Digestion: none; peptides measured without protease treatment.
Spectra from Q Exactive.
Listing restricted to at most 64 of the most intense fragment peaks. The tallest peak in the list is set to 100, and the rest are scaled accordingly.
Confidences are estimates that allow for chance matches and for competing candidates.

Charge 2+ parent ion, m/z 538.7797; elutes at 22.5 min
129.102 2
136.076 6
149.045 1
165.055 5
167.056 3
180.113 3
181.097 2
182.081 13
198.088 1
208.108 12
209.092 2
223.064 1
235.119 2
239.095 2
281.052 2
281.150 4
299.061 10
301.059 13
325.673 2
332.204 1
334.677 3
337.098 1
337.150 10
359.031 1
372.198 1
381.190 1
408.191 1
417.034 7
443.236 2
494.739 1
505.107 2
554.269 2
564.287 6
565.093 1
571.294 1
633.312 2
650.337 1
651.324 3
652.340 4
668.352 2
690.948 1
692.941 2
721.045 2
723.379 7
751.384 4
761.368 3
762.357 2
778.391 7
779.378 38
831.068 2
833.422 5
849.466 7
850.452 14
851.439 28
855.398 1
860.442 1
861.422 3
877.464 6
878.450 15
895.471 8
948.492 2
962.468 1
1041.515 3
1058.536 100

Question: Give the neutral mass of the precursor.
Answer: The m/z less the proton mass (1.00728), all multiplied by 2, is 1075.545 Da.

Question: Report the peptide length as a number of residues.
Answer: It contains 9 residues.

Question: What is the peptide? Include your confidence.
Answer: QPQARSQVY - very strong, 99%

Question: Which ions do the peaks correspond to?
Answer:
136.076  imm. Y
182.081  y1
208.108  b2-18
209.092  b2-17
281.150  y2
325.673  b6-18(2+)
334.677  b6(2+)
337.150  b3-17
372.198  internal RSQ
408.191  b4-17
443.236  internal QARS
564.287  b5-17
650.337  b6-18
651.324  b6-17
652.340  y5
668.352  b6
723.379  y6
778.391  b7-18
779.378  b7-17
833.422  y7-18
851.439  y7
877.464  b8-18
878.450  b8-17
895.471  b8
948.492  y8

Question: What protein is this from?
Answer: Retinoblastoma-like protein 2 (RBL2, Q08999), residues 919 to 927.